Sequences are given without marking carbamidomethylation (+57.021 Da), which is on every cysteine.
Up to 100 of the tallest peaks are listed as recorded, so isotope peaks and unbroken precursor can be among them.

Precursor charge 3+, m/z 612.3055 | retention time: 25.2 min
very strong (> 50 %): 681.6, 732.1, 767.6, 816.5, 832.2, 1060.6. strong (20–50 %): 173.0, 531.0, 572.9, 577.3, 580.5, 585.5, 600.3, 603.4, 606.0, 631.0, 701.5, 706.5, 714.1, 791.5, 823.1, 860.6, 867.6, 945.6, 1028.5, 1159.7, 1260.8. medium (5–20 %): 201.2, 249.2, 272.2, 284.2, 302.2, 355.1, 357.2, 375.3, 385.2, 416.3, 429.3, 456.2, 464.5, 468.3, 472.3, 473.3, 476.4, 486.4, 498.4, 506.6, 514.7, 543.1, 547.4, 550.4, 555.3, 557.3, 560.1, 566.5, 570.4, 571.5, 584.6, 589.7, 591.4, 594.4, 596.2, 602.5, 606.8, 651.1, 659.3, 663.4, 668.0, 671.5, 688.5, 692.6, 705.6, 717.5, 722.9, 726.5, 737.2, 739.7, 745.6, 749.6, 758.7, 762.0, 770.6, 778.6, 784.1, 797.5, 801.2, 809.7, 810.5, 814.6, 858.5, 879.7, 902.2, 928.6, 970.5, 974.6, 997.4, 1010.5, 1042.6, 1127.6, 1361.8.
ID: TAEATTTVDEDGIRVEK
Confidence: high
Calculated mass: 1833.8956 Da
Error: -0.5 ppm
Matched intensity: 45%
Backbone bonds with an ion: 12 of 16
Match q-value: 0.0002
Stretches of unproven order: G12-R14, V15-K17
Marked peaks: 375.3 [y3 +VEK], 701.5 [y6 +GIR], 816.5 [y7 +D], 945.6 [y8 +E], 473.3 [y8(2+)], 1060.6 [y9 +D], 531.0 [y9(2+)], 1159.7 [y10 +V], 580.5 [y10(2+)], 1260.8 [y11 +T], 631.0 [y11(2+)], 1361.8 [y12 +T], 681.6 [y12(2+)], 732.1 [y13(2+) +T], 767.6 [y14(2+) +A], 832.2 [y15(2+) +E], 867.6 [y16(2+) +A], 173.0 [b2 +TA], 302.2 [b3 +E], 823.1 [y15-H2O(2+)], 284.2 [b3-H2O], 557.3 [b6-H2O]

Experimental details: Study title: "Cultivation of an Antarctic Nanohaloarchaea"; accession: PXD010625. Sample details: run type: fraction series; organism: Candidatus Nanohaloarchaeum antarcticus with Halorubrum lacusprofundi (enrichment co-culture); material: cells (whole cell protein extract); extract: SDS-PAGE gel slice, in-gel trypsin digest; fraction: gel slice 95-175 kDa. The proteins underwent trypsin digestion. Tandem mass spectra were obtained on Orbitrap Fusion Lumos. Fragment tolerance: 0.5 m/z.